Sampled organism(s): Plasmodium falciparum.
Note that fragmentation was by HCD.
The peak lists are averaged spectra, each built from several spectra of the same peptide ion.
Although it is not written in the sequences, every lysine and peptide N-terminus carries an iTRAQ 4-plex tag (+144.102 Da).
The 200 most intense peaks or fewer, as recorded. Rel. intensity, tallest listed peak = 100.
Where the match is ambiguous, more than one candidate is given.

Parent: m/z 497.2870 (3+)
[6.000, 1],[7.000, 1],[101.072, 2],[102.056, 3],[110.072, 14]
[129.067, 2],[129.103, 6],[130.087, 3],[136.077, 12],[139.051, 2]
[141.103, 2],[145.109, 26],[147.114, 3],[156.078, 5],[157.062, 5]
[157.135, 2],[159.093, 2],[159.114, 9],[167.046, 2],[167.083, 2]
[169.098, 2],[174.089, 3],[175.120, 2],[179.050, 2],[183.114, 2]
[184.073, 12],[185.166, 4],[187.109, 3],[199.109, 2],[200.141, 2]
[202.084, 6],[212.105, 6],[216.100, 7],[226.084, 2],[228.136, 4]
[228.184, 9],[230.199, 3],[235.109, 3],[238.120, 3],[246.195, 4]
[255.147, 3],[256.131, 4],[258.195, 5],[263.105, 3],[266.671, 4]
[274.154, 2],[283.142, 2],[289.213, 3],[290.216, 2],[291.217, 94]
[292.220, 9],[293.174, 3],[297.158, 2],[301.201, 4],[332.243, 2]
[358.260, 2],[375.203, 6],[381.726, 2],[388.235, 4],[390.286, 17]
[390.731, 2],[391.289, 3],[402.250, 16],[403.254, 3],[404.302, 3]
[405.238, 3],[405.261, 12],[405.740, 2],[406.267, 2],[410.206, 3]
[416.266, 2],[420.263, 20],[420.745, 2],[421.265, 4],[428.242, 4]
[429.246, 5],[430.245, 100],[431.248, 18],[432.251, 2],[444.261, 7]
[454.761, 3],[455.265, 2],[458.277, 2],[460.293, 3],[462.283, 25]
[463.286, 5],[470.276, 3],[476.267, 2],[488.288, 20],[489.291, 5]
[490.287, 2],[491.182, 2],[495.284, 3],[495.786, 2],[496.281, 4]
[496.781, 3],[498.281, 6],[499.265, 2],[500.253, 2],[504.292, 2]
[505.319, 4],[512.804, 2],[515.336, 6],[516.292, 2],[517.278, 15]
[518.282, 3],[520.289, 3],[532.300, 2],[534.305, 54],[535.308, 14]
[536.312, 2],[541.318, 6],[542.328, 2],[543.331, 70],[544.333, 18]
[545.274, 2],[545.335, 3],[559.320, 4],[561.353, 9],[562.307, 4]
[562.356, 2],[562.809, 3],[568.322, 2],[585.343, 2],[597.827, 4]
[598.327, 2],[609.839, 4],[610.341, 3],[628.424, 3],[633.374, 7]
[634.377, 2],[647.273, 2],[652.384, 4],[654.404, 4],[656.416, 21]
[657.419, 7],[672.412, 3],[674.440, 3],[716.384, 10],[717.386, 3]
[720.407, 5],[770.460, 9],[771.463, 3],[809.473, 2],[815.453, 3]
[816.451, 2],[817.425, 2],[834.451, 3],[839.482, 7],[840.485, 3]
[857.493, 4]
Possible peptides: {"LGDIINSVNEK": "99%"}
Modifications: only the fixed ones | Chemical formula: C59[13C]6H112N16[15N]2O21 | Theoretical neutral mass: 1488.8391 Da | Intensity explained: 59% | Backbone bonds with an ion: 9 of 10 | Protein match: Falstatin (ICP, Q8I333) | Position in protein: 258-268 | Order not fixed by the main ion series: G2-D3
Peaks accounted for:
291.217,y1 +K
420.263,y2 +E
534.305,y3 +N
633.374,y4 +V
720.407,y5 +S
834.451,y6 +N
258.195,b1 +L
430.245,b3 +GD
543.331,b4 +I
656.416,b5 +I
770.460,b6 +N
857.493,b7 +S
516.292,y3-H2O
517.278,y3-NH3
817.425,y6-NH3
839.482,b7-H2O
230.199,a1
402.250,a3
515.336,a4
628.424,a5
159.114,int(SV-CO)
169.098,int(SV-H2O)
174.089,int(NS-CO)
184.073,int(NS-H2O)
187.109,int(SV)
200.141,int(IN-CO)
202.084,int(NS)
228.136,int(IN)
102.056,imm(E)
145.109,tag ion
292.220,y1 isotope
403.254,a3 isotope
421.265,y2 isotope
431.248,b3 isotope
432.251,b3 2nd isotope
518.282,y3-NH3 isotope
535.308,y3 isotope
536.312,y3 2nd isotope
544.333,b4 isotope
545.335,b4 2nd isotope
634.377,y4 isotope
657.419,b5 isotope
771.463,b6 isotope
840.485,b7-H2O isotope